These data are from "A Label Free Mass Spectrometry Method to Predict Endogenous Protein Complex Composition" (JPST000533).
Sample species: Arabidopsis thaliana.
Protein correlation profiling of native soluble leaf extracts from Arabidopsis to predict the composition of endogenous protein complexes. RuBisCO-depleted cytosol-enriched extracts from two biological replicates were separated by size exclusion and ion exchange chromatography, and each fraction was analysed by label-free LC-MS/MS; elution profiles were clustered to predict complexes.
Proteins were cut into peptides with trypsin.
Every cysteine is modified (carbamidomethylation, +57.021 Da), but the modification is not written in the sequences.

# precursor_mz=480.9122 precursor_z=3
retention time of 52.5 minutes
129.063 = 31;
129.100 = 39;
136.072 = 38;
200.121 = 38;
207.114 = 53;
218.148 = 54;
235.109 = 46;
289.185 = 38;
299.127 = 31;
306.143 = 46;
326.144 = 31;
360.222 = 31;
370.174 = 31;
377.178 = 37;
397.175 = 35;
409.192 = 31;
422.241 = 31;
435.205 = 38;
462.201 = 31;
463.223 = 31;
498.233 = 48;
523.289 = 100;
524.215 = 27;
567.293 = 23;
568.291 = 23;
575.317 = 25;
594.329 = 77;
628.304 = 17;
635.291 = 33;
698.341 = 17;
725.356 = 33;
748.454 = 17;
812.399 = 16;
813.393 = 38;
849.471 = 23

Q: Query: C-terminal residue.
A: Lysine [K].

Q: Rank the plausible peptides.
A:
#1 AGAGSATLSMAYAAAK	0.99

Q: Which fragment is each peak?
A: b2 = 129.063 | y1-18 = 129.100 | imm. Y = 136.072 | y2 = 218.148 | y3 = 289.185 | AYA internal = 306.143 | b5-18 = 326.144 | y4 = 360.222 | AYAA internal = 377.178 | b6-18 = 397.175 | b7-18 = 498.233 | y5 = 523.289 | y6 = 594.329 | b9-18 = 698.341 | y7 = 725.356 | y8 = 812.399

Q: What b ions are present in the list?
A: b2.